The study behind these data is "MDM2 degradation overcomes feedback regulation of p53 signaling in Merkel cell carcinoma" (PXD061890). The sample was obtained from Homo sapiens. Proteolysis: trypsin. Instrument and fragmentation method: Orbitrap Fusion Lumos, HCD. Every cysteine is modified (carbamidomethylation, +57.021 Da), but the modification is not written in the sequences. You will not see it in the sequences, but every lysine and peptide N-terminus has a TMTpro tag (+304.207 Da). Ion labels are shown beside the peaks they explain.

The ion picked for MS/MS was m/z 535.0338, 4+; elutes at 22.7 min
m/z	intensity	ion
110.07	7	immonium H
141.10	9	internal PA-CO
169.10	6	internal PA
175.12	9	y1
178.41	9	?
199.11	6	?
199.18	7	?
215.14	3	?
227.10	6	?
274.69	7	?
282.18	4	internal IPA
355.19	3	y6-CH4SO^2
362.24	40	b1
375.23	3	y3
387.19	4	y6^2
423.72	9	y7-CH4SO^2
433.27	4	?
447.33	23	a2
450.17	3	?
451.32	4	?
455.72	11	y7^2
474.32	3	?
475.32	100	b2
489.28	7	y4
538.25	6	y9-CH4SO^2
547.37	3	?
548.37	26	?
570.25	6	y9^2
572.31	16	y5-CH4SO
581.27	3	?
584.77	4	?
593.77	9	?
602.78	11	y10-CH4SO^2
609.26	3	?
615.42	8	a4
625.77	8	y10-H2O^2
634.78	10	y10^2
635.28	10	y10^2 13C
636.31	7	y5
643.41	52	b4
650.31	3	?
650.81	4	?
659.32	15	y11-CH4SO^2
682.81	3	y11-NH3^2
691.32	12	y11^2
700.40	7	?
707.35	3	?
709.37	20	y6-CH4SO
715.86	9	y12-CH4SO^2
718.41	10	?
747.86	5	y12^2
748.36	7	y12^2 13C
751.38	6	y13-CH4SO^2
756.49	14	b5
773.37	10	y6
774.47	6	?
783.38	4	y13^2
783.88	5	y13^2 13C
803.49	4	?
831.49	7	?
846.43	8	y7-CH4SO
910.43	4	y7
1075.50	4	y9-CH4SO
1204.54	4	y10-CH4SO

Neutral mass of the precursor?
The neutral mass is 2136.106 Da, from (m/z − 1.00728) × 4.

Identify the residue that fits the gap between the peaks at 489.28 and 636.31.
The spacing of 147.03 matches methionine (M) with oxidation, whose residue mass is 147.04.

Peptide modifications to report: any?
Yes, namely oxidation on M12.

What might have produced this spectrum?
1. GIPALIENDHHM[Oxidation]NSIR: confident, 99%

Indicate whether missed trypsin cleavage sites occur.
None.

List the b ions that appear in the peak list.
b1, b2, b4 and b5.

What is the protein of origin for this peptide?
Glycogen debranching enzyme (AGL, P35573), residues 270 to 285.